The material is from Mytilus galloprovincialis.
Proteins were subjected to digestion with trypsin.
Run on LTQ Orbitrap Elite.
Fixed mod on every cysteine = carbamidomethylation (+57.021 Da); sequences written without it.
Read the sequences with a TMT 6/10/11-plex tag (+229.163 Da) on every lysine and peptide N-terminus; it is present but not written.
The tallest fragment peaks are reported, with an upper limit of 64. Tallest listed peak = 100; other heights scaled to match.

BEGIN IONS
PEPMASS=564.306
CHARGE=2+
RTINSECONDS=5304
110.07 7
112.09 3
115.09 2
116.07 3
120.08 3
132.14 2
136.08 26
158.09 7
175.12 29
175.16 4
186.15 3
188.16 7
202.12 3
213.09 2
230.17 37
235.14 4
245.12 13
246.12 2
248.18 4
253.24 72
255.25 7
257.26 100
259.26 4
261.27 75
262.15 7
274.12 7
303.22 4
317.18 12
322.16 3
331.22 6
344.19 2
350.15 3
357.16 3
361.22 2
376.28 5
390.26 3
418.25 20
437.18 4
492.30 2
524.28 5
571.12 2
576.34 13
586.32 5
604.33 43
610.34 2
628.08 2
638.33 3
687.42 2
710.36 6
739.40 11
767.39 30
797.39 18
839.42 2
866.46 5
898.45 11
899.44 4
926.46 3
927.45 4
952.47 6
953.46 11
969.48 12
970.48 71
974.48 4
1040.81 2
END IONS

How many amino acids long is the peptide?
7 residues in total.

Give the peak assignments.
175.12 [y1]; 262.15 [y2]; 361.22 [y3]; 524.28 [y4]; 710.36 [y5]; 797.39 [y6]; 331.22 [b1]; 418.25 [b2]; 604.33 [b3]; 767.39 [b4]; 866.46 [b5]; 158.09 [y1-NH3]; 245.12 [y2-NH3]; 344.19 [y3-NH3]; 586.32 [b3-H2O]; 303.22 [a1]; 390.26 [a2]; 576.34 [a3]; 739.40 [a4]; 437.18 [int. SWY]; 112.09 [imm. R-NH3]; 136.08 [imm. Y]; 230.17 [intact tag]

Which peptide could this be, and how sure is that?
TSWYVSR - near certain

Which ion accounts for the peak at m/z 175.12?
At m/z 175.12: y1, corresponding to the last residue (R), charge 1+.

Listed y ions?
y1, y2, y3, y4, y5 and y6.

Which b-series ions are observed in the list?
b1, b2, b3, b4 and b5.